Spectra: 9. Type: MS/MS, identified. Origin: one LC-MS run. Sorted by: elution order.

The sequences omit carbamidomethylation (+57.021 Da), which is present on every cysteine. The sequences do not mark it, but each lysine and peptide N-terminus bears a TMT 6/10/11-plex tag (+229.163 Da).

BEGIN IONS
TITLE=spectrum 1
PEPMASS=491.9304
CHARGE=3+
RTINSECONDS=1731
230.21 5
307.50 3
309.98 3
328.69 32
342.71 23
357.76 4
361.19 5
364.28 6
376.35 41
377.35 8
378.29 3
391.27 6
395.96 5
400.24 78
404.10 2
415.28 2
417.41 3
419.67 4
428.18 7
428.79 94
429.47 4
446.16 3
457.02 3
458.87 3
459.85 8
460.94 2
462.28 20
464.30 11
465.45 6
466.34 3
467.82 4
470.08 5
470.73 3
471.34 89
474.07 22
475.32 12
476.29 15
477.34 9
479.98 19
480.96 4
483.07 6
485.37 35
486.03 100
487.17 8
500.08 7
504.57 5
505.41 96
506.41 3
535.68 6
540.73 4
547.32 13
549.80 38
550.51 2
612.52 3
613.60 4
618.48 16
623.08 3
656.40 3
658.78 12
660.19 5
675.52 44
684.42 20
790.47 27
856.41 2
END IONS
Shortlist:
* MEGHDGIEK [99%]
Precursor mass error: -0.4 ppm
Bonds covered: 7 of 8
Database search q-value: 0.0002
Species: Homo sapiens
Fragment ions:
- 486.03: prec-H2O^3
- 505.41: y2
- 428.79: b6^2
- 400.24: b5^2
- 675.52: y4
- 376.35: y1
- 549.80: b8^2
- 485.37: b7^2
- 790.47: y5
- 342.71: b4^2
- 462.28: a2
- 684.42: b4
- 618.48: y3
- 476.29: b7-H2O^2
- 547.32: b3
- 464.30: y6^2
- 377.35: y1 isotope
- 361.19: b1
- 395.96: y5^2
- 506.41: y2 isotope
- 856.41: b6

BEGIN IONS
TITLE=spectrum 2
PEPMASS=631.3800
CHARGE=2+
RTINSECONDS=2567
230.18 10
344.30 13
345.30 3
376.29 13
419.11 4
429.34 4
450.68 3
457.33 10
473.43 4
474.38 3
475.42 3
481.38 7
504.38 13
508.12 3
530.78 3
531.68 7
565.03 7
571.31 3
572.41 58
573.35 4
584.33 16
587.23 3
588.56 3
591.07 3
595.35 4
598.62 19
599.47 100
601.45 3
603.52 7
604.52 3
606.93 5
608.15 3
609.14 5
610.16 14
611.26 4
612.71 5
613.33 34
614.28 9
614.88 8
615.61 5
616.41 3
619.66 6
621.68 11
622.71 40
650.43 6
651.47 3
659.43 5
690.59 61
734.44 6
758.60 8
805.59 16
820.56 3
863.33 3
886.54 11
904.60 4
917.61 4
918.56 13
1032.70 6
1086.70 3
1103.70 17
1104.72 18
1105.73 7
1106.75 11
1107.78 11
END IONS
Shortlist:
* NLDSVQK [99%]
Precursor mass error: +0.9 ppm
Bonds covered: 6 of 6
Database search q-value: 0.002
Species: Homo sapiens
Fragment ions:
- 690.59: y4
- 572.41: b3
- 622.71: prec-H2O^2
- 805.59: y5
- 376.29: y1
- 344.30: b1
- 918.56: y6
- 504.38: y2
- 886.54: b6
- 457.33: b2
- 758.60: b5
- 603.52: y3
- 659.43: b4
- 573.35: b3 isotope
- 429.34: a2
- 604.52: y3 isotope

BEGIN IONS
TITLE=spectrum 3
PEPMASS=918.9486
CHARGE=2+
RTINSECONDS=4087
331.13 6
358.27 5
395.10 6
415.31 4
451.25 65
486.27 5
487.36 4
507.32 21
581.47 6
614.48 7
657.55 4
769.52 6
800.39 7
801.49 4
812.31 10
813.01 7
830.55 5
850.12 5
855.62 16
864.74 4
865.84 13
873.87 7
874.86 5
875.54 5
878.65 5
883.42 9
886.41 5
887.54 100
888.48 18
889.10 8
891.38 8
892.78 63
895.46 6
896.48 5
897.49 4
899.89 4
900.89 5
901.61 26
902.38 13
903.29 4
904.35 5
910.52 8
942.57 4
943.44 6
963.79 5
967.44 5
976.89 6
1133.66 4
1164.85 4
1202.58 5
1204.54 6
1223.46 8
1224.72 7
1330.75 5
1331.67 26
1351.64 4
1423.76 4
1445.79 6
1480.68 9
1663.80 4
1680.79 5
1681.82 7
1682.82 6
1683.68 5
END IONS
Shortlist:
* QGAQWAALCDSSSAR [90%]
Precursor mass error: +2.1 ppm
Bonds covered: 7 of 14
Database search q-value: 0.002
Species: Homo sapiens
Fragment ions:
- 507.32: y5
- 1223.46: y11
- 800.39: b5
- 614.48: b4
- 895.46: y8
- 358.27: b1
- 1330.75: b10
- 486.27: b3
- 1351.64: y12
- 942.57: b7
- 801.49: b5 isotope
- 415.31: b2

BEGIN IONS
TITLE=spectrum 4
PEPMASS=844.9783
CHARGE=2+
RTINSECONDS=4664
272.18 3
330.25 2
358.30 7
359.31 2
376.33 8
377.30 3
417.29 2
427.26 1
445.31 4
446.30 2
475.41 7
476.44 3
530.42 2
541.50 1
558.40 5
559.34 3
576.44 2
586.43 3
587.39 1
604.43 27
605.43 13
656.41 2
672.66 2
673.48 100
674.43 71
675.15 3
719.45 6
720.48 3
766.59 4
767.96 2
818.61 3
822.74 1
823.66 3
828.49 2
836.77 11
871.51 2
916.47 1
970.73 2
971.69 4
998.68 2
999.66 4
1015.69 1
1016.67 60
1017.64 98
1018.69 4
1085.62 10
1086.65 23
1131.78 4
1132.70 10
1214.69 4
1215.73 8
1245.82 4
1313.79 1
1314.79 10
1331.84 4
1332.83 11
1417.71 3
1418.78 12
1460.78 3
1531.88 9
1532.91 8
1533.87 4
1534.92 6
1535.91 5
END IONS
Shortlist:
* QSLDPTVDEVK [99%]
Precursor mass error: +1.3 ppm
Bonds covered: 9 of 10
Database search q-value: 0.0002
Species: Homo sapiens
Fragment ions:
- 673.48: b4
- 1016.67: y7
- 604.43: y3
- 605.43: y3 isotope
- 1085.62: b8
- 1314.79: y10-NH3
- 376.33: y1
- 475.41: y2
- 719.45: y4
- 558.40: b3
- 445.31: b2
- 999.66: y7-NH3
- 1331.84: y10
- 1131.78: y8
- 1214.69: b9
- 586.43: y3-H2O
- 720.48: y4 isotope
- 377.30: y1 isotope
- 818.61: y5
- 530.42: a3
- 998.68: y7-H2O
- 417.29: a2
- 871.51: b6
- 656.41: b4-NH3
- 330.25: a1
- 427.26: b2-H2O

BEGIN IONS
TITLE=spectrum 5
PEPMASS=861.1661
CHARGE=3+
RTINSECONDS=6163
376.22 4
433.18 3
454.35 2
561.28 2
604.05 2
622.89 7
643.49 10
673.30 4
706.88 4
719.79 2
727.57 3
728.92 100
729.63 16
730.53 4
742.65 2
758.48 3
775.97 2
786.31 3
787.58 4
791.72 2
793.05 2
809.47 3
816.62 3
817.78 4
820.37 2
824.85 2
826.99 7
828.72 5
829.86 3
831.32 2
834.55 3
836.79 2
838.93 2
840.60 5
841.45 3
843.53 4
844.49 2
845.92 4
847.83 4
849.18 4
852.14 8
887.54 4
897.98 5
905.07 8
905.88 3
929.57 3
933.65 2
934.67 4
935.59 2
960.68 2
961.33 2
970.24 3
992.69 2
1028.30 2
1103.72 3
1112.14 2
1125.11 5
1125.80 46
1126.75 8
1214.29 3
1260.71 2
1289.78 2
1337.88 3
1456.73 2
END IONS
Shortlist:
* EGTGALEKPDPVAAGSPGLK [99%]
Precursor mass error: +1.3 ppm
Bonds covered: 8 of 19
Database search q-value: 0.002
Fragment ions:
- 728.92: b10^2
- 1125.80: y10
- 643.49: y4
- 1126.75: y10 isotope
- 622.89: b8^2
- 826.99: b12^2
- 840.60: y7-H2O
- 887.54: b7
- 787.58: y6
- 929.57: y8
- 758.48: b6
- 841.45: y7-H2O isotope
- 970.24: b16^2
- 1337.88: y12
- 1112.14: y19^2

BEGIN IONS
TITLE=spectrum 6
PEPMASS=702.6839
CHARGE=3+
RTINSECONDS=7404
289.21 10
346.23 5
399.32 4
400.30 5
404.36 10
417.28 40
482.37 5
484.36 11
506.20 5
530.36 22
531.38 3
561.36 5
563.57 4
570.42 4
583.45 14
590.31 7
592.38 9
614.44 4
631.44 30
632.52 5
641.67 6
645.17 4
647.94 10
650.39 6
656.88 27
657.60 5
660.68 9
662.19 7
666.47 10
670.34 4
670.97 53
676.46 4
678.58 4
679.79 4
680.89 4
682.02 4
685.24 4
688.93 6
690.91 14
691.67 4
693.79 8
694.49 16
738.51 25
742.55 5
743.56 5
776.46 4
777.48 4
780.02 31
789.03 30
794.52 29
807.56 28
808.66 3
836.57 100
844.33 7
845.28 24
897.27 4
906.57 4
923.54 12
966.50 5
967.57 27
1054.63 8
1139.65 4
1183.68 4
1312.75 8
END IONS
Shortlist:
* TYSILCSEEYTIQNR [99%]
Precursor mass error: -0.2 ppm
Bonds covered: 11 of 14
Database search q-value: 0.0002
Species: Homo sapiens
Fragment ions:
- 836.57: b12-H2O^2
- 417.28: y3
- 780.02: b11-H2O^2
- 631.44: y5
- 789.03: b11^2
- 794.52: y6
- 807.56: b5
- 656.88: b9^2
- 967.57: b6
- 738.51: b10^2
- 530.36: y4
- 694.49: b4
- 583.45: b8-H2O^2
- 923.54: y7
- 484.36: b6^2
- 666.47: a4
- 404.36: b5^2
- 289.21: y2
- 647.94: b9-H2O^2
- 592.38: b8^2
- 1312.75: b9
- 1054.63: b7
- 650.39: y10^2
- 966.50: b14^2
- 632.52: y5 isotope
- 400.30: y3-NH3
- 561.36: y9-H2O^2
- 676.46: b4-H2O
- 777.48: y6-NH3
- 1139.65: y9
- 1183.68: b8
- 570.42: y9^2
- 399.32: y3-H2O
- 614.44: y5-NH3
- 776.46: y6-H2O
- 531.38: y4 isotope
- 808.66: b5 isotope

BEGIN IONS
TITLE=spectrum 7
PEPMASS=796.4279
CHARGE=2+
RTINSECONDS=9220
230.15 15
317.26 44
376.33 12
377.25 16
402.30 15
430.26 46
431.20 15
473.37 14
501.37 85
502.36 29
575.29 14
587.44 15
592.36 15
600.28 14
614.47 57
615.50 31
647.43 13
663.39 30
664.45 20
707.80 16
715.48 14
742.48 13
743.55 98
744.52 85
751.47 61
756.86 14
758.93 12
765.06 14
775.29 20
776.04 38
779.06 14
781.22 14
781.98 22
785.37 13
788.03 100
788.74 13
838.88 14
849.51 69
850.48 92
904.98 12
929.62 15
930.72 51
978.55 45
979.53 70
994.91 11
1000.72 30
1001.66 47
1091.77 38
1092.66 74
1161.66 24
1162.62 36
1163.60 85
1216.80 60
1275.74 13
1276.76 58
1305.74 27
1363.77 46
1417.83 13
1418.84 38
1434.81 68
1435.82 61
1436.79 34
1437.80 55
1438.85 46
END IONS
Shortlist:
* SLALEWACSGIR [99%]
Precursor mass error: +1.3 ppm
Bonds covered: 8 of 11
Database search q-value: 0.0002
Species: Homo sapiens
Fragment ions:
- 743.55: b5
- 501.37: b3
- 849.51: y7
- 614.47: b4
- 430.26: b2
- 978.55: y8
- 317.26: b1
- 1091.77: y9
- 1162.62: y10
- 615.50: b4 isotope
- 663.39: y6
- 1000.72: b7
- 502.36: b3 isotope
- 402.30: a2
- 592.36: y5
- 929.62: b6
- 431.20: b2 isotope
- 473.37: a3
- 575.29: y5-NH3
- 715.48: a5
- 1275.74: y11
- 1417.83: b11

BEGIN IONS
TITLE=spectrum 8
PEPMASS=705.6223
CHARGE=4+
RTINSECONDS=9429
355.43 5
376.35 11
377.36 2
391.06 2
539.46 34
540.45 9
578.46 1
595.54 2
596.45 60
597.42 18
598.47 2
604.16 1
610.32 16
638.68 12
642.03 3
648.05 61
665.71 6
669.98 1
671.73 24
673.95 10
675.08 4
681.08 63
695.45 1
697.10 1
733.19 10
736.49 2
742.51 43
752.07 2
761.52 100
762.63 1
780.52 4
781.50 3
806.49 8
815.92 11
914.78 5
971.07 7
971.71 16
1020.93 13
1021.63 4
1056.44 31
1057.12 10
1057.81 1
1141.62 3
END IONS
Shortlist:
* TIFCLTCSPHHEDLVAIGYK [90%]
Precursor mass error: +1.7 ppm
Bonds covered: 7 of 19
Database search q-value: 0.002
Species: Homo sapiens
Fragment ions:
- 761.52: b18^3
- 681.08: b15^3
- 648.05: b14^3
- 596.45: y3
- 742.51: b17^3
- 539.46: y2
- 1056.44: b16^2
- 597.42: y3 isotope
- 610.32: b13^3
- 1020.93: b15^2
- 376.35: y1
- 540.45: y2 isotope
- 971.07: b14^2
- 914.78: b13^2
- 355.43: y4^2
- 780.52: y5
- 781.50: y5 isotope
- 377.36: y1 isotope

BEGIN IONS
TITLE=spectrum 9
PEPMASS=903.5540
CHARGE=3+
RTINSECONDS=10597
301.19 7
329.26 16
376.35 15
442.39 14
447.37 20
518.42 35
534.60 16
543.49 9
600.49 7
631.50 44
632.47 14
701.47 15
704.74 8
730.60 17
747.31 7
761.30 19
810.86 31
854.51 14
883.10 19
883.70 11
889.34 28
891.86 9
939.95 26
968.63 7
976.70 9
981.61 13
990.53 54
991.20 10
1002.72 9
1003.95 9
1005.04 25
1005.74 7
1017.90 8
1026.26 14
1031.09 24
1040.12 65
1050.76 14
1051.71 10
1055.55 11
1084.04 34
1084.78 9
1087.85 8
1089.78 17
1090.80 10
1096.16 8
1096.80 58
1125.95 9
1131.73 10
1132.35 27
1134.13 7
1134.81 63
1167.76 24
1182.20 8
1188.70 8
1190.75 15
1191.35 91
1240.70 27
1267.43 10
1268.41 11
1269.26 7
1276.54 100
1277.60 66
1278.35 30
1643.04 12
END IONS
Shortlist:
* VLTGTPLRPGVSIVSGNTVLAAK [99%]
Precursor mass error: +1.3 ppm
Bonds covered: 16 of 22
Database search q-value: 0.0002
Species: Homo sapiens
Fragment ions:
- 990.53: b18^2
- 631.50: y4
- 518.42: y3
- 1084.04: y20^2
- 810.86: b14^2
- 939.95: b17^2
- 1005.04: y18^2
- 447.37: y2
- 761.30: b13^2
- 730.60: y5
- 1089.78: y9
- 534.60: b8^2
- 329.26: b1
- 1190.75: y22^2
- 701.47: b5
- 376.35: y1
- 854.51: b15^2
- 632.47: y4 isotope
- 1050.76: b8-NH3
- 442.39: b2
- 1055.55: y19^2
- 1131.73: b21^2
- 1051.71: b8-NH3 isotope
- 1090.80: y9 isotope
- 543.49: b3
- 1002.72: y8
- 704.74: b12^2
- 1188.70: y10
- 1096.16: b20^2
- 600.49: b4
- 1134.13: y21^2

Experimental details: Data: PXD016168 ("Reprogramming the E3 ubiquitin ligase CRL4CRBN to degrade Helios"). The sample under study is from Homo sapiens. The sample: run type: fraction series; strain: Jurkat; material: cells; health: T-cell acute lymphoblastic leukemia cell line; time: 4 hours; tmt channels: vehicle (DMSO) x3, ALV1 1 µM, ALV2 1 µM; fraction: 20. Enzyme used for proteolysis: trypsin. Acquisition details: instrument Orbitrap Fusion Lumos, fragmentation CID. Fragment tolerance: 0.5 m/z.